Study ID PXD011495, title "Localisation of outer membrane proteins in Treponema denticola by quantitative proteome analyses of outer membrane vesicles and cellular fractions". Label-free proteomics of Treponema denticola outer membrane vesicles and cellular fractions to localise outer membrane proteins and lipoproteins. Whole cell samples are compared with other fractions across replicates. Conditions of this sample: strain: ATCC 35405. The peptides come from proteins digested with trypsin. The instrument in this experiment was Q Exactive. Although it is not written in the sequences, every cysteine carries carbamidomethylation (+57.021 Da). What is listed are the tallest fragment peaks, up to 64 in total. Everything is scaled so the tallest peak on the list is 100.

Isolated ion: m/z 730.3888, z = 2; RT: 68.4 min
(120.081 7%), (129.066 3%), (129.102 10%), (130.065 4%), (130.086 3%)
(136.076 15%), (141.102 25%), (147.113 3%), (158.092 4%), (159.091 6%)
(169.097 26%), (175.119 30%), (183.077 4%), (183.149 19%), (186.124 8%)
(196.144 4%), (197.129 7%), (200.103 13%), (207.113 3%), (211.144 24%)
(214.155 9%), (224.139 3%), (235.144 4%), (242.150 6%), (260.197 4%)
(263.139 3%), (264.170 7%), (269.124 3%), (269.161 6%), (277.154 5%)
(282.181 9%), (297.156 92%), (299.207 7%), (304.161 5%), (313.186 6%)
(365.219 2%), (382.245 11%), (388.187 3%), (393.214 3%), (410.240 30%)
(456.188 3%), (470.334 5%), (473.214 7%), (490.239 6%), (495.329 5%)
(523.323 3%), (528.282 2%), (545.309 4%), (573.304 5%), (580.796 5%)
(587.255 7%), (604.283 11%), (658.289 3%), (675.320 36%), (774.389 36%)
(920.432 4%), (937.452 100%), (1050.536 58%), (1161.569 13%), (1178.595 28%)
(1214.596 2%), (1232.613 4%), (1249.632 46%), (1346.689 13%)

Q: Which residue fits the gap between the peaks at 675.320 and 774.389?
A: The gap amounts to 99.069; the matching residue is valine (V) at residue mass 99.068.

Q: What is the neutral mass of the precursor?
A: It comes to 1458.763 Da, via (m/z − 1.00728) × 2.

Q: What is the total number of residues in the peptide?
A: 12 residues in total.

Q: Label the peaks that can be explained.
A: 175.119 y1+; 304.161 y2+; 490.239 y3+; 604.283 y4+; 675.320 y5+; 774.389 y6+; 937.452 y7+; 1050.536 y8+; 1178.595 y9+; 1249.632 y10+; 1346.689 y11+; 211.144 b2+; 282.181 b3+; 410.240 b4+; 523.323 b5+; 158.092 y1-NH3+; 473.214 y3-NH3+; 587.255 y4-NH3+; 658.289 y5-NH3+; 920.432 y7-NH3+; 1161.569 y9-NH3+; 580.796 y9-H2O++; 1232.613 y10-NH3+; 264.170 b3-H2O+; 393.214 b4-NH3+; 183.149 a2+; 382.245 a4+; 495.329 a5+; 141.102 internal-PA-CO; 169.097 internal-PA; 200.103 internal-AQ; 214.155 internal-QI-CO; 235.144 internal-YV-CO; 242.150 internal-QI; 263.139 internal-YV; 277.154 internal-IY; 297.156 internal-PAQ; 313.186 internal-AQI; 573.304 internal-PAQIY; 136.076 Imm-Y; 159.091 Imm-W

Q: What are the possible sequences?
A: IPAQIYVANWER [0.99]

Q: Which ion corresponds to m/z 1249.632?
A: What appears at m/z 1249.632 is y10+, namely the last 10 residues (AQIYVANWER), charge 1+.

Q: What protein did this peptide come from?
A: Uncharacterized protein (TDE_2595, Q73JI0), residues 209 to 220.